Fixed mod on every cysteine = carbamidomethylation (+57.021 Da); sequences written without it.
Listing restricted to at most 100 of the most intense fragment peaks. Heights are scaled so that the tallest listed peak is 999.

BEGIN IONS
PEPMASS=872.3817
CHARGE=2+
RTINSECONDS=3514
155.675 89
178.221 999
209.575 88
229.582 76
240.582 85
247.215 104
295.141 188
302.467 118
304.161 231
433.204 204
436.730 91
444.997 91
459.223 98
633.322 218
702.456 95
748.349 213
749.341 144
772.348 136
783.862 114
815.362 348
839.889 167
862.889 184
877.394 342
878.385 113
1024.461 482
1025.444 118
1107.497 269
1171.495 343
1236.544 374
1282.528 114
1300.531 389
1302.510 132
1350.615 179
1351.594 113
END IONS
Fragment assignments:
y2 +ER	304.161
y3 +E	433.204
y5 +TV	633.322
y6 +D	748.349
y7 +E	877.394
y8 +F	1024.461
Best match: (+42.01)-MASKEMFEDTVEER [0.90]
Mods: acetylation on the N-terminus | Formula: C72H114N18O28S2 | Calculated monoisotopic mass: 1742.7491 Da | Precursor error: -0.2 ppm | Share of listed intensity explained: 24% | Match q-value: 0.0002 | Source protein: Histone-binding protein RBBP7 (RBBP7, Q16576) | Protein positions: 1-14 | Precursor neutral mass: 1742.749 Da | Order not fixed by the main ion series: M1-M6, T10-V11, E13-R14

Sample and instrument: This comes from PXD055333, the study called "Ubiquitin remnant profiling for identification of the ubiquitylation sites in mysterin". The sample material stems from Homo sapiens. Experimental condition: strain: HEK293T; material: cells; genotype: mysterin RING finger and ATPase mutant (H4014N/K2426A/K2775A) overexpression; extract: K-ε-GG ubiquitin remnant peptide enrichment. Proteolysis: trypsin. Instrument used: Orbitrap Fusion Lumos. Fragmentation used: HCD.